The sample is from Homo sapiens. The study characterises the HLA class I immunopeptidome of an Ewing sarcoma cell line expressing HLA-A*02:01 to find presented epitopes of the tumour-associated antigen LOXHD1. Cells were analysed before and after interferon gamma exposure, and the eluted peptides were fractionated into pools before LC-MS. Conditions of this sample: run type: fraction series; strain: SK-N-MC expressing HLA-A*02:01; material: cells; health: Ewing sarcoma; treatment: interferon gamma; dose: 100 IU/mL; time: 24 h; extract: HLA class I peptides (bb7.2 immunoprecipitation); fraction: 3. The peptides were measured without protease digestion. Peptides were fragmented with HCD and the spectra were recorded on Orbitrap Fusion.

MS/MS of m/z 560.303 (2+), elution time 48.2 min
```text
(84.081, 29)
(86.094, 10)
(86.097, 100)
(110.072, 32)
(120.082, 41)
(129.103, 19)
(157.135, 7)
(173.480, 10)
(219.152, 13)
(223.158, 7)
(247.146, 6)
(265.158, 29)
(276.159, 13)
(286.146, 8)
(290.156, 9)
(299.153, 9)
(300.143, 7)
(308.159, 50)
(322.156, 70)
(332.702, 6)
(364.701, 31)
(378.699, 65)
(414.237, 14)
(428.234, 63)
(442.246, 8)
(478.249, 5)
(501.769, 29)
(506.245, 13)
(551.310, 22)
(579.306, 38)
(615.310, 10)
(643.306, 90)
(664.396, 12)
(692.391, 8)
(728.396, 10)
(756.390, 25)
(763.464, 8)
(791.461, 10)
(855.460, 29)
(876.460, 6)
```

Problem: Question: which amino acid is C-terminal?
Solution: V, valine.

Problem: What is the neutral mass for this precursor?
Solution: 1118.591 Da; that is (m/z − 1.00728) times 2.

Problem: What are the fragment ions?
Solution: 86.097 Imm-L/I, 110.072 Imm-H, 120.082 Imm-F, 247.146 y2-H2O, 265.158 y2, 322.156 b5^2, 378.699 b6^2, 428.234 b7^2, 442.246 b4-CH4SO, 478.249 a4, 501.769 b8^2, 506.245 b4, 579.306 b5-CH4SO, 615.310 a5, 643.306 b5, 692.391 b6-CH4SO, 728.396 a6, 756.390 b6, 791.461 b7-CH4SO, 855.460 b7

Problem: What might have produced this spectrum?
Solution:
  RTM(ox)THIVFV (prob. 0.99)

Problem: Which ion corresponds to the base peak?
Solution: The peak at m/z 86.097 belongs to Imm-L/I, i.e. the immonium ion of leucine or isoleucine.